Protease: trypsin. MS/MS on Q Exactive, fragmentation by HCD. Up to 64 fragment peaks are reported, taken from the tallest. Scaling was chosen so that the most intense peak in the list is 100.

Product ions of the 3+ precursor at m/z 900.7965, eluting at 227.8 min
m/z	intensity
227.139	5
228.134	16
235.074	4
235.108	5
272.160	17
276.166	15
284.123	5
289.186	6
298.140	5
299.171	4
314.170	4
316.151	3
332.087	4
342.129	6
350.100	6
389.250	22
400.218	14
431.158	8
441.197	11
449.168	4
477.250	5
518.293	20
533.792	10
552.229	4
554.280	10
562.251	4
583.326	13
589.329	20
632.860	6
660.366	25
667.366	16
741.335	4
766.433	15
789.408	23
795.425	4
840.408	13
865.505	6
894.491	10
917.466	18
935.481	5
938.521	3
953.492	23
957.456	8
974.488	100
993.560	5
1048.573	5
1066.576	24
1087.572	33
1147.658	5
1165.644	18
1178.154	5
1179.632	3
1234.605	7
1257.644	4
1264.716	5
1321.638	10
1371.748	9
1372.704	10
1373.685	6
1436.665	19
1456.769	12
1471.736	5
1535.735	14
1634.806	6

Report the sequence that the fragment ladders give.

For precursor m/z 900.7965 and charge 3+: neutral mass 2699.368 Da.

y fragments, read from the C-terminus, starting with one water and one proton (19.018):
y2 276.166: +257.148 = a gap consistent with E + K, or R + T
y3 389.250: +113.084 = L/I
y4 518.293: +129.043 = E
y5 589.329: +71.036 = A
y6 660.366: +71.037 = A
y7 789.408: +129.042 = E
y8 917.466: +128.058 = Q
y9 974.488: +57.022 = G
y10 1087.572: +113.084 = L/I
y11 1234.605: +147.033 = M(+15.99)
y12 1321.638: +87.033 = S
y13 1436.665: +115.027 = D
y14 1535.735: +99.070 = V
y15 1634.806: +99.071 = V
Going from the last y ion to the whole peptide (MH+): 1065.57 = a gap, not read here

b series from the N-terminal end, starting value H+ (1.007):
b? 272.160: +271.153 = a gap, not read here
b? 400.218: +128.058 = Q
b? 741.335: +341.117 = a gap, not read here
b? 840.408: +99.073 = V
b? 953.492: +113.084 = L/I
b? 1066.576: +113.084 = L/I
b? 1165.644: +99.068 = V
b? 1264.716: +99.072 = V

Combined: {271.153}Q{341.117}VLLVVDSM[+15.9949]LGQEAAEL{257.148}. These steps give only the mass of each gap. L = Leu or Ile.

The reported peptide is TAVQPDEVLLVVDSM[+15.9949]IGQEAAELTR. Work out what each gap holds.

The gap of 271.153 is TAV, calculated 271.153.
The gap of 341.117 is PDE, calculated 341.122.
The gap of 257.148 is TR, calculated 257.149.
Its calculated mass is 2699.369 Da, and the precursor gives 2699.368.

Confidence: 0.99
Interpreted peaks:
y9+ 974.488
y10+ 1087.572
y6+ 660.366
b10+ 1066.576
y7+ 789.408
b9+ 953.492
y3+ 389.250
y5+ 589.329
y4+ 518.293
y13+ 1436.665
b11+ 1165.644
y8+ 917.466
b3+ 272.160
int. VQ 228.134
int. PDEVLL 667.366
y2+ 276.166
b4+ 400.218
y14+ 1535.735
b8+ 840.408
int. PDEV 441.197
int. PDEVL 554.280
y12+ 1321.638
y9-NH3+ 957.456
y11+ 1234.605
int. PDE 342.129
int. DSM[+15.9949] 350.100
y15+ 1634.806
b10-H2O+ 1048.573
b9-H2O+ 935.481
y14-CH4SO+ 1471.736
b12+ 1264.716
int. SM[+15.9949] 235.074
int. VVD 314.170
int. VDSM[+15.9949] 449.168
b7+ 741.335
int. AVQ 299.171
y12-CH4SO+ 1257.644